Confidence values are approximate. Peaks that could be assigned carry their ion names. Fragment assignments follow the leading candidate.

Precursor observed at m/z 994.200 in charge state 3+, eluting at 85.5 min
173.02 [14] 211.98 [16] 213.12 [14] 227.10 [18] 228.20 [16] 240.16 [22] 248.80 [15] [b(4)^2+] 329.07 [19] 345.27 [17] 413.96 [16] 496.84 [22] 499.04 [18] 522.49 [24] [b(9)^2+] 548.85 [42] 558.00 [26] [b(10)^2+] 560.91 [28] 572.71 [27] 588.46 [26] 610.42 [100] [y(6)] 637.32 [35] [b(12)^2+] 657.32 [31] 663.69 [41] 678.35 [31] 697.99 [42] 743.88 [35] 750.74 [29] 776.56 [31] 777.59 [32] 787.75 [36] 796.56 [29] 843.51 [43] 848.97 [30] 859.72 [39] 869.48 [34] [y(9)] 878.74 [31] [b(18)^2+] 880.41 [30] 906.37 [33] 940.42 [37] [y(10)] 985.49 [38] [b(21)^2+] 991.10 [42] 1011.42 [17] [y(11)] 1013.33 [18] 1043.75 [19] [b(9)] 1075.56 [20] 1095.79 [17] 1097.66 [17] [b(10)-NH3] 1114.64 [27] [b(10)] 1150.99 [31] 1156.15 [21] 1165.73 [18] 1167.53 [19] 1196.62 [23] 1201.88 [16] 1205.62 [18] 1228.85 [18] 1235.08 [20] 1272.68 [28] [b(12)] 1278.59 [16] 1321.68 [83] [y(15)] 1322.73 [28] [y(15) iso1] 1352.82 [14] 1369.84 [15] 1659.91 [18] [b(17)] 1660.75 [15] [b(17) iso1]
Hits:
1. RLLLLFADTAASASASAPAAAAASGDPGPALR - good
Mods: none
Chemical formula: C130H214N38O42
Monoisotopic mass: 2979.5778 Da
Explained intensity: 34%
Bond coverage: 10 of 31
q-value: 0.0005
Protein's organism: Homo sapiens
Observed mass: 2979.578 Da

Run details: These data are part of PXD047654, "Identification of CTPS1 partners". The material is from Homo sapiens. The study asks which proteins associate with the CTP synthetase CTPS1. GFP-tagged CTPS1 or GFP alone was stably expressed in CTPS1-knockout HEK293T cells and pulled down with anti-GFP beads for interactor identification by LC-MS/MS, with four independent samples per bait. Sample details: strain: HEK293T; material: cells; extract: GFP-Trap immunoprecipitate, on-bead tryptic digest. Enzymatic digestion was performed using trypsin. Instrument: Orbitrap Fusion; fragmentation: HCD. Fragments were measured at unit resolution, so match them within 0.5 m/z.